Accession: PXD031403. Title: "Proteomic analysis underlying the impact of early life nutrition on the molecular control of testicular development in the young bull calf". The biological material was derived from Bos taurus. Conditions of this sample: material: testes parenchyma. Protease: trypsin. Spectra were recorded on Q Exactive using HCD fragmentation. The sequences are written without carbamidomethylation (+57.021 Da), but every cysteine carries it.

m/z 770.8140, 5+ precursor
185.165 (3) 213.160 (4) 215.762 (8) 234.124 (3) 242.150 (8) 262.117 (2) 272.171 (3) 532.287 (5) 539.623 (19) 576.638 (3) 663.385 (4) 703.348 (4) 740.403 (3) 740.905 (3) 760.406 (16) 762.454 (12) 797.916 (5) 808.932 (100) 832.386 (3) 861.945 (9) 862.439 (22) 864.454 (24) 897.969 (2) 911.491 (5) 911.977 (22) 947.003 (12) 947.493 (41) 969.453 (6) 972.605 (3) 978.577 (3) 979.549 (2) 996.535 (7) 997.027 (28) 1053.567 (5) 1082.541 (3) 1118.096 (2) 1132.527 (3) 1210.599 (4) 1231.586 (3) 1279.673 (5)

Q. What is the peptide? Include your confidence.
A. VLLEAHVPLPHGTDN(+0.98)EVAVLQPPLVQLHEGNPYPR [0.95]

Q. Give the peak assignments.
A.
808.932  y14++
947.493  b18++
997.027  b19++
864.454  y15-NH3++
911.977  b17++
862.439  b16++
539.623  y14+++
760.406  y13++
762.454  b7
242.150  internal-LQ
969.453  y8
532.287  y4
797.916  b15++
1053.567  b20++
213.160  b2
703.348  y6
663.385  b6
1210.599  y10
185.165  a2
1082.541  y9
832.386  y7
740.905  b14++ M+1
740.403  b14++
272.171  y2

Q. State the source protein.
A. Collagen type XVIII alpha 1 chain (COL18A1, F1N6W9), residues 1492 to 1526.